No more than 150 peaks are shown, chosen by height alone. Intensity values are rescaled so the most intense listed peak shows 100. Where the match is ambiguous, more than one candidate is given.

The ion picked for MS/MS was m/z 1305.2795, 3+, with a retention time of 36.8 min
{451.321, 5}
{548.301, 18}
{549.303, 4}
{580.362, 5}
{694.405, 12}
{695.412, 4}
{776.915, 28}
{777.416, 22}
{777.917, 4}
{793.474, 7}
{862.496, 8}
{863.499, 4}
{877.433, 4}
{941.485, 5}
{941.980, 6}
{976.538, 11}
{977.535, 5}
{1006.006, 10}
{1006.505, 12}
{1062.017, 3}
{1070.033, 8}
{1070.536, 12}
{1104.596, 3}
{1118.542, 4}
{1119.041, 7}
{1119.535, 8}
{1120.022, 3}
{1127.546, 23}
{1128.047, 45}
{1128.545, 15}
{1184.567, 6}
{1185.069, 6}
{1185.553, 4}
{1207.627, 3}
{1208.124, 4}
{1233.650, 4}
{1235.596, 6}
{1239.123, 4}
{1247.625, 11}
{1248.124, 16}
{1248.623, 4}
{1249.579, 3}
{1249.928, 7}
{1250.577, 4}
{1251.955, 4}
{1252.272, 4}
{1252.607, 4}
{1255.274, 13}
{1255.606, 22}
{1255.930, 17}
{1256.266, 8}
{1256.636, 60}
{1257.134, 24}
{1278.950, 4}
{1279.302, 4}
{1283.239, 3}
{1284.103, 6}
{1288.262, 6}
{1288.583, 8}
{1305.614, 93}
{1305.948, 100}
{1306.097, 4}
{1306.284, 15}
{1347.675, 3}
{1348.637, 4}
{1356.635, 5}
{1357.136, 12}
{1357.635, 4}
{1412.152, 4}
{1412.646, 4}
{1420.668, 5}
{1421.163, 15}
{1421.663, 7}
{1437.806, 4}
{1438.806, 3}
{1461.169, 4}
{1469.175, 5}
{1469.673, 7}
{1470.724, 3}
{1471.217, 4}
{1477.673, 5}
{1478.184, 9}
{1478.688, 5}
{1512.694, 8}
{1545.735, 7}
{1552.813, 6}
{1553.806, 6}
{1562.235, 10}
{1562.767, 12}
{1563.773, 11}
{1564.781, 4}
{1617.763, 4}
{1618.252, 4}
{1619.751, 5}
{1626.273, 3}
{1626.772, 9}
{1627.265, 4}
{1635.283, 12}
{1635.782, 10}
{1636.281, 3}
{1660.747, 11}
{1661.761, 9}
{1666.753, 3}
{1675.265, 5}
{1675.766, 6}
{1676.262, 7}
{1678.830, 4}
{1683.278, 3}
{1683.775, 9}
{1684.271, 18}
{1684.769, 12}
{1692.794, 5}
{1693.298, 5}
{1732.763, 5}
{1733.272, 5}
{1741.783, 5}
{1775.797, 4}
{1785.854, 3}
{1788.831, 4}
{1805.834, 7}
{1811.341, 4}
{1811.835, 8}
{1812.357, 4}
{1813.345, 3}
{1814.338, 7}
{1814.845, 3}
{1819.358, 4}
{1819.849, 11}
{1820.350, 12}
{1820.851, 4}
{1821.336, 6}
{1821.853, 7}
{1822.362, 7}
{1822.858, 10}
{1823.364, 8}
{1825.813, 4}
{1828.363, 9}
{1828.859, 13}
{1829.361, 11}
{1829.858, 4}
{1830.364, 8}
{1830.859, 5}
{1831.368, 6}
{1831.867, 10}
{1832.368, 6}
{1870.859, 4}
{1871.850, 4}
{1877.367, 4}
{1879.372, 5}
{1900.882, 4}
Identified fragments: 451.321 y1; 548.301 b2; 549.303 b2 isotope; 580.362 y2; 694.405 y3; 695.412 y3 isotope; 776.915 b8²⁺; 777.416 b8²⁺ isotope; 777.917 b8²⁺ 2nd isotope; 793.474 y4; 862.496 y5-H3PO4; 863.499 y5-H3PO4 isotope; 877.433 b5; 941.485 b11²⁺; 941.980 b11²⁺ isotope; 976.538 y6-H3PO4; 977.535 y6-H3PO4 isotope; 1006.006 b12²⁺; 1006.505 b12²⁺ isotope; 1070.033 b13²⁺; 1070.536 b13²⁺ isotope; 1104.596 y7-H3PO4; 1118.542 b14-H2O²⁺; 1119.041 b14-NH3²⁺; 1119.535 b14-NH3²⁺ isotope; 1127.546 b14²⁺; 1128.047 b14²⁺ isotope; 1128.545 b14²⁺ 2nd isotope; 1184.567 b15²⁺; 1185.069 b15²⁺ isotope; 1185.553 y7-NH3; 1233.650 y8-H3PO4; 1347.675 y9-H3PO4; 1356.635 b18²⁺; 1357.136 b18²⁺ isotope; 1357.635 b18²⁺ 2nd isotope; 1412.152 b19-NH3²⁺; 1412.646 b19-NH3²⁺ isotope; 1420.668 b19²⁺; 1421.163 b19²⁺ isotope; 1421.663 b19²⁺ 2nd isotope; 1437.806 b7; 1438.806 b7 isotope; 1469.175 b20-NH3²⁺; 1469.673 b20-NH3²⁺ isotope; 1477.673 b20²⁺; 1478.184 b20²⁺ isotope; 1478.688 b20²⁺ 2nd isotope; 1552.813 b8; 1553.806 b8 isotope; 1562.767 y11-H3PO4; 1563.773 y11-H3PO4 isotope; 1564.781 y11-H3PO4 2nd isotope; 1617.763 y22-H2O²⁺; 1618.252 y22-H2O²⁺ isotope; 1626.772 y22²⁺; 1627.265 y22²⁺ isotope; 1660.747 y11; 1661.761 y11 isotope; 1675.265 y23-NH3²⁺; 1675.766 y23-NH3²⁺ isotope; 1676.262 y23-NH3²⁺ 2nd isotope; 1683.278 b24-H3PO4²⁺; 1683.775 y23²⁺; 1684.271 y23²⁺ isotope; 1684.769 y23²⁺ 2nd isotope; 1732.763 y24-NH3²⁺; 1733.272 y24-NH3²⁺ isotope; 1775.797 y12
First choice: (tmtpro)-QDNTNK(tmtpro)QDNTNEQDNTNEQNS(ph)VNEK(tmtpro)
Certainty: very high
Mass error: -0.4 ppm
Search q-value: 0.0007
Protein: Vacuolar protein sorting-associated protein 18, putative (PF3D7_1309700, Q8IEL8)

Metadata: Organism(s): Plasmodium falciparum 3D7. Recorded for this sample: strain: 3D7; material: schizonts; treatment: compound 2 for 2 h then washout for 15 min; extract: phosphopeptides (SMOAC TiO2 and Fe-NTA), high pH reversed-phase fraction; tmt mix: PKG-GFP control, pkg T695A and pkg T695E lines (rapamycin treated), 3 biological x 2 technical replicates; fraction: 4. Proteins were proteolysed with trypsin. Spectra from Orbitrap Eclipse, fragmentation method CID.